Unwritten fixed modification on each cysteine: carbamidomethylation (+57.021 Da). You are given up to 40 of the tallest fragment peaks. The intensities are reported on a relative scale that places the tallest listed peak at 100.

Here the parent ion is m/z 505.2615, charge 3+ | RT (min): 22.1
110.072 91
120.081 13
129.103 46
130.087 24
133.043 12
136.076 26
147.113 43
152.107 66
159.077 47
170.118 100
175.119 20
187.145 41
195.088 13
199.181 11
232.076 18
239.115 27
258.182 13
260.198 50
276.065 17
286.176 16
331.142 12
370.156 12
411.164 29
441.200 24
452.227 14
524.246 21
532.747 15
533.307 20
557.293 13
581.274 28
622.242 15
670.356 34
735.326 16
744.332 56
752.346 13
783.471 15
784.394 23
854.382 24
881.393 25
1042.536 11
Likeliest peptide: DAK[hydroxyisobutyryl]ACVIHGTDLK
Estimated confidence: 40%
Peak assignments: 110.072 [immonium H], 129.103 [y1-H2O+], 130.087 [y1-NH3+], 133.043 [immonium C(cam)], 147.113 [y1+], 159.077 [a2+], 260.198 [y2+], 331.142 [internal-ACV], 411.164 [internal-HGTD], 557.293 [y10++], 670.356 [y6+], 1042.536 [y9+]

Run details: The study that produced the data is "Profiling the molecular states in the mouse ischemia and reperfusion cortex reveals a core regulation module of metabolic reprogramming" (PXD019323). The analysed material came from Mus musculus. Proteins were cut into peptides with trypsin. Peptides were fragmented with HCD and the spectra were recorded on Q Exactive Plus.